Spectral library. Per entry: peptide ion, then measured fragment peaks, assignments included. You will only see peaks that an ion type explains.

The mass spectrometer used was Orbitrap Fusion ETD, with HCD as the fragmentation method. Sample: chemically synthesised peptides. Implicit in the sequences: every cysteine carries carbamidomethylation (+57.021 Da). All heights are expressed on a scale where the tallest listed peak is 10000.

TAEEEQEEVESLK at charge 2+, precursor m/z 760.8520
<peaks>
* 102.055  1493 <immonium E>
* 129.102  1911 <y1-H2O>
* 145.098  6373 <a2>
* 147.113  2572 <y1>
* 173.092  10000 <b2>
* 201.088  2183 <int AE>
* 231.098  1617 <int EE-CO>
* 241.082  2705 <int EE-H2O>
* 259.094  5395 <int EE>
* 260.199  1545 <y2>
* 302.134  4800 <b3>
* 347.230  3832 <y3>
* 388.139  867 <int EEE>
* 413.169  895 <b4-H2O>
* 431.177  2209 <b4>
* 476.272  4250 <y4>
* 575.338  2865 <y5>
* 704.389  3128 <y6>
* 752.349  2794 <parent-NH3++>
* 833.427  6763 <y7>
* 943.483  909 <y8-H2O>
* 944.460  2143 <y8-NH3>
* 961.491  5165 <y8>
* 1072.511  1446 <y9-H2O>
* 1090.527  7264 <y9>
* 1219.567  6236 <y10>
* 1330.606  833 <y11-H2O>
* 1348.610  4959 <y11>
</peaks>
Confidence in the match: 99%

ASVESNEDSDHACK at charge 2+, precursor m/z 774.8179
<peaks>
* 159.077  1356 <b2>
* 201.123  712 <int VE-CO>
* 229.118  1410 <int VE>
* 240.134  6674 <b3-H2O>
* 307.145  3960 <y2>
* 378.182  1250 <y3>
* 387.191  1417 <b4>
* 515.241  2878 <y4>
* 581.731  1502 <y10++>
* 637.245  1463 <y11-H2O++>
* 646.248  4004 <y11++>
* 695.782  3643 <y12++>
* 717.301  3201 <b7>
* 739.295  1690 <y13++>
* 765.801  1673 <parent-H2O++>
* 766.303  1854 <parent-NH3++>
* 832.327  4183 <b8>
* 961.373  1680 <y8>
* 1075.415  3844 <y9>
* 1145.402  1543 <y10-NH3>
* 1162.443  10000 <y10>
* 1274.458  1163 <y11-NH3>
* 1291.505  6473 <y11>
</peaks>
Confidence in the match: 99%

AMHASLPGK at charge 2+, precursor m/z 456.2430
<peaks>
* 110.071  10000 <immonium H>
* 127.087  2881 <int PG-CO>
* 129.102  6704 <y1-H2O>
* 130.087  2400 <y1-NH3>
* 147.113  4988 <y1>
* 155.081  1764 <int PG>
* 173.129  1494 <int SL-CO>
* 175.090  1437 <a2>
* 201.124  1243 <int SL>
* 204.134  1708 <y2>
* 209.103  1086 <int HA>
* 301.187  5786 <y3>
* 340.145  2163 <b3>
* 355.203  7134 <y7++>
* 409.222  1610 <int HASL>
* 420.724  1182 <y8++>
* 572.340  2676 <y6>
* 593.286  1541 <b6-H2O>
* 709.399  1523 <y7>
</peaks>
Confidence in the match: 99%

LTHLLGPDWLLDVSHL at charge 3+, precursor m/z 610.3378
<peaks>
* 110.071  1047 <immonium H>
* 159.092  3701 <immonium W>
* 197.129  662 <b2-H2O>
* 251.150  651 <y2-H2O>
* 269.160  2382 <y2>
* 352.198  941 <b3>
* 356.193  2009 <y3>
* 439.195  652 <int DVSH>
* 455.260  1599 <y4>
* 465.282  1594 <b4>
* 517.278  1874 <b9++>
* 552.276  1245 <y5-H2O>
* 570.288  6348 <y5>
* 578.365  1763 <b5>
* 635.388  1652 <b6>
* 665.362  770 <y6-H2O>
* 683.372  10000 <y6>
* 796.457  2715 <y7>
* 847.472  3923 <b8>
* 1005.560  1147 <a9>
* 1033.545  4497 <b9>
* 1146.635  1290 <b10>
</peaks>
Confidence in the match: 99%